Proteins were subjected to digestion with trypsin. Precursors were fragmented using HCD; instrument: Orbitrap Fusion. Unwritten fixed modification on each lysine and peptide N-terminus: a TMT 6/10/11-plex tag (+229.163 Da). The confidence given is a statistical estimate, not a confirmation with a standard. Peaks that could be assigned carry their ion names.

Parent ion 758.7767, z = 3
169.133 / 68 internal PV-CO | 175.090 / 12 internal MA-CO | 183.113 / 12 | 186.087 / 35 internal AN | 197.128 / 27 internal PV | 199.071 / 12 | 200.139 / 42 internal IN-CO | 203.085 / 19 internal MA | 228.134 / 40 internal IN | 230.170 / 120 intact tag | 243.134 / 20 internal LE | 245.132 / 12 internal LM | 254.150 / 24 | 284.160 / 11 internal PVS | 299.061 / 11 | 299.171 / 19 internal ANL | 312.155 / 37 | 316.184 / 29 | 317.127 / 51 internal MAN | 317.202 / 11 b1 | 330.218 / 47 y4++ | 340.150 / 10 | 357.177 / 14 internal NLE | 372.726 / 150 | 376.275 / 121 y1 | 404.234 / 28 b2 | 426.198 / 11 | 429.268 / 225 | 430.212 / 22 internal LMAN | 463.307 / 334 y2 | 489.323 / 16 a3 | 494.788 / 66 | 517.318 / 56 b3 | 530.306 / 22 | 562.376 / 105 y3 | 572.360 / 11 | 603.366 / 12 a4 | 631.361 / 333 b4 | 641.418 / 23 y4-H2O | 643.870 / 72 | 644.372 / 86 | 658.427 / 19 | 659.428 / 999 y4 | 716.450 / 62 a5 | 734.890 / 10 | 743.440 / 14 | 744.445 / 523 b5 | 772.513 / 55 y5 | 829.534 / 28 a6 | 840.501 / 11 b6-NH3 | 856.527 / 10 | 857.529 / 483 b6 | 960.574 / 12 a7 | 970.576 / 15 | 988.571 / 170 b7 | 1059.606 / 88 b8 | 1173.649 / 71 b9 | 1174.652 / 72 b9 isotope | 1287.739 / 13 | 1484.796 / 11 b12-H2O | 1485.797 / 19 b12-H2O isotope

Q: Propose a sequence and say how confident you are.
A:
1. SSINLLMANLESLPVSK, probability 99%

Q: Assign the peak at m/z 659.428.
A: m/z 659.428 corresponds to y4, i.e. the last 4 residues (PVSK), charge 1+.

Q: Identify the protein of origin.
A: Calcium-dependent secretion activator (Cadps, Q9NHE5), residues 396 to 412 (not unique: other genes encoding it, 1).